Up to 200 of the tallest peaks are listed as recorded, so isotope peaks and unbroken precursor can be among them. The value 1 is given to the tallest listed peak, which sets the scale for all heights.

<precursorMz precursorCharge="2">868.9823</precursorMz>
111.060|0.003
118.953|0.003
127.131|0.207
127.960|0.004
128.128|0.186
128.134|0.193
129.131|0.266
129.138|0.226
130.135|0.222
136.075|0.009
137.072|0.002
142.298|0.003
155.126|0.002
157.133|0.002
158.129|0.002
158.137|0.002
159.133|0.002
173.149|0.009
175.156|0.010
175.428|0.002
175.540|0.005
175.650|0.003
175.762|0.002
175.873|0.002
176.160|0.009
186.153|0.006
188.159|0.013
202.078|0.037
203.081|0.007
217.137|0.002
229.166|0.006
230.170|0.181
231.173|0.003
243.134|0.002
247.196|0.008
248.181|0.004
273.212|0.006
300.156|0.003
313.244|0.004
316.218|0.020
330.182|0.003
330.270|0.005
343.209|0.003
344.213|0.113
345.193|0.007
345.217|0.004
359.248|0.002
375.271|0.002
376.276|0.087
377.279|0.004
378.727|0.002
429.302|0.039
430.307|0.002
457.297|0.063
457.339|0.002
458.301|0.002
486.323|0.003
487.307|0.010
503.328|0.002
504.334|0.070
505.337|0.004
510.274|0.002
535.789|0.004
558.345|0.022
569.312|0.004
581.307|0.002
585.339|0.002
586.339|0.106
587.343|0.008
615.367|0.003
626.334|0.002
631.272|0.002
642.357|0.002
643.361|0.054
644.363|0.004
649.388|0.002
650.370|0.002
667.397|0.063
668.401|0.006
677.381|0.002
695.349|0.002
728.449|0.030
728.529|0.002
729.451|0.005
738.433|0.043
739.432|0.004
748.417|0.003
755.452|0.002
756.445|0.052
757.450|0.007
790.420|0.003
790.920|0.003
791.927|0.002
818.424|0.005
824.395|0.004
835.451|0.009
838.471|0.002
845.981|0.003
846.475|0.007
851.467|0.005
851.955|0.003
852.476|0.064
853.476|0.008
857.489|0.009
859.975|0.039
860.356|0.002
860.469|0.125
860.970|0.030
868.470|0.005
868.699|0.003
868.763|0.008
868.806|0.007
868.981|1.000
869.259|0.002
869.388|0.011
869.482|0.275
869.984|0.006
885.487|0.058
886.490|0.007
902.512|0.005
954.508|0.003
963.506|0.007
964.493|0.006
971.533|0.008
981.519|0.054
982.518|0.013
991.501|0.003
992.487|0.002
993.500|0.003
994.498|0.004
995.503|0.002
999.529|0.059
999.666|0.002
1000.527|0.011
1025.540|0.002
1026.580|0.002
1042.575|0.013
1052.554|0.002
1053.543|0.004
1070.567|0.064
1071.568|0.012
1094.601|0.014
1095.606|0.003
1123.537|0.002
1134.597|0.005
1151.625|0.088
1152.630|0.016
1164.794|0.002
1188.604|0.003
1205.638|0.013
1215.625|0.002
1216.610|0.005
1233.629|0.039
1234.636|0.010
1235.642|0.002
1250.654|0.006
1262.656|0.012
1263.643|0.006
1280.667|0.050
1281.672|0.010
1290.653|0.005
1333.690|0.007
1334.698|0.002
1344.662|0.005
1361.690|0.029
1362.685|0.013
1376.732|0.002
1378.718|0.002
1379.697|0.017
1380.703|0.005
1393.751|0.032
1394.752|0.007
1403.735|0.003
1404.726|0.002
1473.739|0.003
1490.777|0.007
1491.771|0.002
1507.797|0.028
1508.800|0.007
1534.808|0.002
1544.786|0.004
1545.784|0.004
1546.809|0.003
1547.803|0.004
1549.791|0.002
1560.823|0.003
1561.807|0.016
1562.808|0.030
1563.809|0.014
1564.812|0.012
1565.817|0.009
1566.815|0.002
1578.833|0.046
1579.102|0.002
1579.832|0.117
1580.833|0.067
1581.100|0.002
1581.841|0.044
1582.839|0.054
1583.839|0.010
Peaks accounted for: 376.276: y1 +K(+229.16); 504.334: y2 +Q; 667.397: y3 +Y; 738.433: y4 +A; 852.476: y5 +N; 981.519: y6 +E; 1094.601: y7 +L; 1151.625: y8 +G; 1280.667: y9 +E; 1393.751: y10 +L; 344.213: b1 +(+229.16)-N; 457.297: b2 +L; 586.339: b3 +E; 643.361: b4 +G; 756.445: b5 +L; 885.487: b6 +E; 999.529: b7 +N; 1070.567: b8 +A; 1233.629: b9 +Y; 1361.690: b10 +Q; 359.248: y1-NH3; 486.323: y2-H2O; 487.307: y2-NH3; 649.388: y3-H2O; 650.370: y3-NH3; 835.451: y5-NH3; 963.506: y6-H2O; 964.493: y6-NH3; 1134.597: y8-NH3; 1262.656: y9-H2O; 1263.643: y9-NH3; 1376.732: y10-NH3; 569.312: b3-NH3; 626.334: b4-NH3; 1052.554: b8-H2O; 1053.543: b8-NH3; 1215.625: b9-H2O; 1216.610: b9-NH3; 1344.662: b10-NH3; 316.218: a1; 429.302: a2; 558.345: a3; 615.367: a4; 728.449: a5; 857.489: a6; 971.533: a7; 1042.575: a8; 1205.638: a9; 1333.690: a10; 859.975: parent-H2O++; 860.469: parent-NH3++; 868.981: parent++; 243.134: internal-LE; 300.156: internal-LEG; 136.075: imm Y; 230.170: whole tag; 127.131: tag reporter; 128.128: tag reporter; 128.134: tag reporter; 129.131: tag reporter; 129.138: tag reporter; 130.135: tag reporter; 231.173: whole tag iso1; 345.217: b1 iso1; 377.279: y1 iso1; 430.307: a2 iso1; 458.301: b2 iso1; 505.337: y2 iso1; 587.343: b3 iso1; 644.363: b4 iso1; 668.401: y3 iso1; 729.451: a5 iso1; 739.432: y4 iso1; 757.450: b5 iso1; 853.476: y5 iso1; 860.970: parent-NH3++ iso1; 869.482: parent++ iso1; 869.984: parent++ iso2; 886.490: b6 iso1; 982.518: y6 iso1; 1000.527: b7 iso1; 1071.568: b8 iso1; 1095.606: y7 iso1; 1152.630: y8 iso1; 1234.636: b9 iso1; 1235.642: b9 iso2; 1281.672: y9 iso1; 1334.698: a10 iso1; 1362.685: b10 iso1; 1394.752: y10 iso1
Best match: (+229.16)-NLEGLENAYQK(+229.16) (confident, 99%)
PTMs: a TMT 6/10/11-plex tag on the N-terminus and a TMT 6/10/11-plex tag on K11
Formula: C71[13C]8H127N17[15N]2O24
Theoretical neutral mass: 1735.9510 Da
Explained intensity: 84%
Bond coverage: 10 of 10
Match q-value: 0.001
From protein: Alanine--tRNA ligase (alaS, A0AAD0Z382)
Neutral mass: 1735.950 Da
Order not shown by the fragments: none

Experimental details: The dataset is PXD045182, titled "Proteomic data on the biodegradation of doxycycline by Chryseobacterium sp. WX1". Sample: Chryseobacterium sp. P567. Sample details: strain: WX1; material: cells; time: 24 h; medium: doxycycline degradation medium. The sample was digested using trypsin. The peptide ions were fragmented by HCD; the mass spectrometer was Orbitrap Exploris 480.